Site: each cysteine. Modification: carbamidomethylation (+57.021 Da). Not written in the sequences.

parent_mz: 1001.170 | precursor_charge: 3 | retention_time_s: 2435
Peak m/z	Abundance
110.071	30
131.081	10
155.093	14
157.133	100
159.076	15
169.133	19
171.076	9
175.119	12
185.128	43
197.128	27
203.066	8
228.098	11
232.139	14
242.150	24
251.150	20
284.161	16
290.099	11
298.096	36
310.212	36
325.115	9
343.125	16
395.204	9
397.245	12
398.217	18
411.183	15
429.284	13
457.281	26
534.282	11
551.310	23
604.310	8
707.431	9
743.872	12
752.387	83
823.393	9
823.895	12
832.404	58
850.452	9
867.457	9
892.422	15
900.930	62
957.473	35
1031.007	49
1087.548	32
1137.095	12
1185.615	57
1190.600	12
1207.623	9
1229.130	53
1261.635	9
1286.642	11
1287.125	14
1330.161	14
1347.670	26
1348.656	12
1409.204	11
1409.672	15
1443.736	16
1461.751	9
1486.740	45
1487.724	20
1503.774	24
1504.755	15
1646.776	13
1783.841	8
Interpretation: ALGTSDSPVLFIHCPGAAGTAQGLEYRGR (99%)
Mods: only the fixed ones
Molecular formula: C130H205N39O41S
Theoretical neutral mass: 3000.4876 Da
Intensity explained: 84%
Bonds covered: 18 of 28
Precursor neutral mass: 3000.488 Da
Residues the ladder does not order: A1-L2, P15-A18, G19-Q22, G23-E25, Y26-R27
Marked peaks: imm H at 110.071, int GT-CO at 131.081, a(2) at 157.133, int GT at 159.076, int PV-CO at 169.133, y(1) at 175.119, b(2) at 185.128, int PV at 197.128, int SD at 203.066, y(2) at 232.139, b(3) at 242.150, int IH at 251.150, int SPV at 284.161, int SDS at 290.099, int HC at 298.096, int PVL at 310.212, int SPVL at 397.245, int FIH at 398.217, int IHC at 411.183, int PVLF at 457.281, y(4)-NH3 at 534.282, y(4) at 551.310, y(11)²⁺ at 604.310, y(15)-NH3²⁺ at 743.872, y(15)²⁺ at 752.387, y(16)-H2O²⁺ at 823.393, y(16)-NH3²⁺ at 823.895, y(16)²⁺ at 832.404, y(7) at 850.452, y(17)-NH3²⁺ at 892.422, y(17)²⁺ at 900.930, y(18)²⁺ at 957.473, y(19)²⁺ at 1031.007, y(20)²⁺ at 1087.548, y(21)²⁺ at 1137.095, y(22)²⁺ at 1185.615, y(11)-NH3 at 1190.600, y(11) at 1207.623, y(23)²⁺ at 1229.130, y(12)-NH3 at 1261.635, y(24)²⁺ at 1286.642, y(25)²⁺ at 1330.161, y(27)²⁺ at 1409.204, y(15)-NH3 at 1486.740, y(15) at 1503.774, y(16)-NH3 at 1646.776, y(17)-NH3 at 1783.841

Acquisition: Sample details: run type: standard. The method of fragmentation was HCD. No biological sample was used; the peptides were synthesised.